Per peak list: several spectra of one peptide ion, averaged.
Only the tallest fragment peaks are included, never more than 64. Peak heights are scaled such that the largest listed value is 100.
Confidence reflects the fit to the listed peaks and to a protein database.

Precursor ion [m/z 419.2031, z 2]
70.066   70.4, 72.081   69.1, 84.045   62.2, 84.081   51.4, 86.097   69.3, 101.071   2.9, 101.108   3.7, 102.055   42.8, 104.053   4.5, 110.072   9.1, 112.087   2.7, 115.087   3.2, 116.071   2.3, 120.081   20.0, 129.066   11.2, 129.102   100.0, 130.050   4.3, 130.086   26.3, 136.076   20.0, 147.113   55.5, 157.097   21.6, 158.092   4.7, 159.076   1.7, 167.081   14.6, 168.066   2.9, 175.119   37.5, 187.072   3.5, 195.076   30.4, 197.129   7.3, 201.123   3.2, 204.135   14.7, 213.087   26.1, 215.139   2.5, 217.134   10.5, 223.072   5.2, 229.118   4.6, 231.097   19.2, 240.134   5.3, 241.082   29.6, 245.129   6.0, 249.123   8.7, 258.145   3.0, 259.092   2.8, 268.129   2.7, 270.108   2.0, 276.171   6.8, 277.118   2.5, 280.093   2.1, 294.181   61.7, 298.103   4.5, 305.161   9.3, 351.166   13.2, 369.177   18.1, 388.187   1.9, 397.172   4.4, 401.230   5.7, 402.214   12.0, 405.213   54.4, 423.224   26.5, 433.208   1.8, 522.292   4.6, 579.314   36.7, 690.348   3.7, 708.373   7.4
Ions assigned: y1 147.113 | y2 294.181 | y3 423.224 | y4 522.292 | y5 579.314 | b2 259.092 | y1-H2O 129.102 | y1-NH3 130.086 | y2-H2O 276.171 | y3-H2O 405.213 | y6-H2O 690.348 | b2-H2O 241.082 | b3-H2O 298.103 | b4-H2O 397.172 | a1 102.055 | a2 231.097 | GVEF internal 433.208 | imm(V) 72.081 | imm(E-H2O) 84.045 | imm(K-NH3) 84.081 | imm(K) 101.108 | imm(F) 120.081
Candidate: EEGVEFK, very strong, 99%
PTMs: none; Chemical formula: C37H56N8O14; Backbone bonds with an ion: 5 of 6; From protein: Glutamate synthase [NADPH] small chain (gltD, P09832); Order not shown by the fragments: none

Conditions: Sample from Escherichia coli. Which fragmentation method? HCD.